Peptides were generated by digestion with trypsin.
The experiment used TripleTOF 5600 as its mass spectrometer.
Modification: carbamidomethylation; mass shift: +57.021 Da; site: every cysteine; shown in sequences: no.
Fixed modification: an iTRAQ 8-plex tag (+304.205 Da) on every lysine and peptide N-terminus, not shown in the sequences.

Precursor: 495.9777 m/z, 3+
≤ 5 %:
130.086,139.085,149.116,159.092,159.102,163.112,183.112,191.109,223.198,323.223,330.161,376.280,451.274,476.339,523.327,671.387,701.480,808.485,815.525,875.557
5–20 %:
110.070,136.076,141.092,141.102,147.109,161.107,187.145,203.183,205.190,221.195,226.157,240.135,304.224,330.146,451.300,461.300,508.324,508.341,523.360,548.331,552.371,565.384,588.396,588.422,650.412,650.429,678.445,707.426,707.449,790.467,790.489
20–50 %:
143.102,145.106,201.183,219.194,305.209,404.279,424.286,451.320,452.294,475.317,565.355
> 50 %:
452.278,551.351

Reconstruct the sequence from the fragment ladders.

Since the precursor at m/z 495.9777 has charge 3+, its neutral mass is 1484.911 Da.

y series, C-terminal residue first, counted from water plus a proton (19.018):
y1 451.320: +432.302 = K(+304.21)
y2 565.355: +114.035 = N
y3 678.445: +113.090 = L/I
Mass difference, last y ion to MH+: 807.47 = an unresolved gap

The b series is read from the N-terminus and starts from a proton (1.007):
b1 452.278: +451.271 = F with the terminal +304.21
b2 551.351: +99.073 = V
b3 650.412: +99.061 = V
b4 707.449: +57.037 = G
b5 808.485: +101.036 = T
MH+ - H2O - last b ion: 659.42 = an unresolved gap

The peptide matched here is FVVGTLNK; its mass is calculated as 1484.918 Da. The ladders do not distinguish L from I.

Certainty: confident
Labelled peaks:
ion	m/z
b1	452.278
b2	551.351
y1	451.320
y2	565.355
a1	424.286
a2	523.360
b4	707.449
b3	650.412
y2-NH3	548.331
b5-H2O	790.467
y3	678.445
b5	808.485